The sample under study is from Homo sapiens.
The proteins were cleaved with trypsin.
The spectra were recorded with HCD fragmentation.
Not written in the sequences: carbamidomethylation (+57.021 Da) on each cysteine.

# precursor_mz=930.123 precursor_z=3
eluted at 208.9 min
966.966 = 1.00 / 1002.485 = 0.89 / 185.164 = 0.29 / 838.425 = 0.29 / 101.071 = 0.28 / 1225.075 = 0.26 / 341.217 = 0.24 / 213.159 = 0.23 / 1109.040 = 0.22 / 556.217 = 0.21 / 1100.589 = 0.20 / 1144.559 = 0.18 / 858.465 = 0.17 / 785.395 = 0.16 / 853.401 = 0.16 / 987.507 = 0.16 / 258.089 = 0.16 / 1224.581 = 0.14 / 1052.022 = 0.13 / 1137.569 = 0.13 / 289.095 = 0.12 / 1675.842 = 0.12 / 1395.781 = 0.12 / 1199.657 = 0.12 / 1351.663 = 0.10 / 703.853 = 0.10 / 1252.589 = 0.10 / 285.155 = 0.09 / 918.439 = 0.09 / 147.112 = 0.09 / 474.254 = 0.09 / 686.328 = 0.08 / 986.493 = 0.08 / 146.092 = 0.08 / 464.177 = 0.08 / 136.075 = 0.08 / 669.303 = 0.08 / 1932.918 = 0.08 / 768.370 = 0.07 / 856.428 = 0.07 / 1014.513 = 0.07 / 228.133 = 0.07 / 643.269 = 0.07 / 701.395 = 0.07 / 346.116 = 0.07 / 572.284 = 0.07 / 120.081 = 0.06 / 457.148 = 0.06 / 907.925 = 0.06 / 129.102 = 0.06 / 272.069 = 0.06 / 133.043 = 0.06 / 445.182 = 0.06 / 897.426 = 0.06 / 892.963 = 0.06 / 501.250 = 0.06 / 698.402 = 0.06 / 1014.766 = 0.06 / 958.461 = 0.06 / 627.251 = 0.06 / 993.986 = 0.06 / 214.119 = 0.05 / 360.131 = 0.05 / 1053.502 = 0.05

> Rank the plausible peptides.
{"LVQCANVAPCPNIVDCYIARPTEK": 0.99}

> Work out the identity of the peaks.
101.071 = Q immonium, 129.102 = y1-H2O, 133.043 = C(cam) immonium, 136.075 = Y immonium, 147.112 = y1, 185.164 = a2, 213.159 = b2, 214.119 = internal NV, 228.133 = internal VQ, 258.089 = internal PC, 285.155 = internal ANV, 289.095 = internal QC, 341.217 = b3, 346.116 = internal CAN, 360.131 = internal QCA, 445.182 = internal CANV, 474.254 = y4, 501.250 = b4, 572.284 = b5, 669.303 = b6-NH3, 686.328 = b6, 701.395 = y6, 768.370 = b7-NH3, 785.395 = b7, 838.425 = y14(2+), 856.428 = b8, 918.439 = y15(2+), 958.461 = y16-NH3(2+), 966.966 = y16(2+), 1002.485 = y17(2+), 1052.022 = y18(2+), 1109.040 = y19(2+), 1137.569 = y9, 1144.559 = y20(2+), 1224.581 = y21(2+), 1225.075 = y21(2+) iso1, 1252.589 = y10, 1351.663 = y11, 1675.842 = y14, 1932.918 = y16

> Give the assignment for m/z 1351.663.
Ion y11 is the peak at m/z 1351.663: the last 11 residues (VDCYIARPTEK), charge 1+.

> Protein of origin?
Gap junction beta-3 protein (GJB3, O75712), residues 161 to 184.

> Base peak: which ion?
At m/z 966.966: y16(2+), corresponding to the last 16 residues (PCPNIVDCYIARPTEK), charge 2+.